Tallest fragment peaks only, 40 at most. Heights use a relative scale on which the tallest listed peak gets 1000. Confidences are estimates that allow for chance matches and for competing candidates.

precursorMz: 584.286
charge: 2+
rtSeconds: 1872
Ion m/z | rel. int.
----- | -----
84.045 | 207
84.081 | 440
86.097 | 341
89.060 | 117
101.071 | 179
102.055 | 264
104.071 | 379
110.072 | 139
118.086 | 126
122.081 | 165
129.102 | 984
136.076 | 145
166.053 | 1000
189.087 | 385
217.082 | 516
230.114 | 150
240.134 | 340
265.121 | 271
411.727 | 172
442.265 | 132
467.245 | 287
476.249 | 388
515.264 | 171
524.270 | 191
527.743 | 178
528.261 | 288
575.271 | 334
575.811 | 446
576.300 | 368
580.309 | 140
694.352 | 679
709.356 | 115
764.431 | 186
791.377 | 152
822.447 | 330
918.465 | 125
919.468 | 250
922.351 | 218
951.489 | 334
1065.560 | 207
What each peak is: 580.31 is y4 | 694.35 is y5 | 822.45 is y6 | 411.73 is y6 2+ | 951.49 is y7 | 476.25 is y7 2+ | 217.08 is b2 | 467.25 is y7-H2O 2+ | 189.09 is a2 | 84.05 is imm(E-H2O) | 84.08 is imm(K-NH3) | 86.10 is imm(L/I) | 102.06 is imm(E) | 136.08 is imm(Y)
Best hit: SEEKNERYL
Match confidence: 99%
Formula: C49H78N14O19; Matched intensity: 39%; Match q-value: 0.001; Protein: Rho guanine nucleotide exchange factor 7 (ARHGEF7, Q14155); Protein positions: 493-501; Measured neutral mass: 1166.557 Da; Residues whose order the peaks leave open: S1-E2, E6-L9

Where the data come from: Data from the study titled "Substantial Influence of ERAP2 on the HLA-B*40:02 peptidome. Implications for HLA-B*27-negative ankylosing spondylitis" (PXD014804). The sample derives from Homo sapiens. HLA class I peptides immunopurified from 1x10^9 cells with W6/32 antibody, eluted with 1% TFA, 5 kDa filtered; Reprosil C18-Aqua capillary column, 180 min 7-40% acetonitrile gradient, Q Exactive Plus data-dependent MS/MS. Conditions of this sample: strain: HMy2.C1R transfected with HLA-B*40:02; material: B lymphoblastoid cells; extract: HLA class I-bound peptides (W6/32 immunoaffinity, acid elution). Measurement was carried out with no protease digestion. Which fragmentation method? HCD.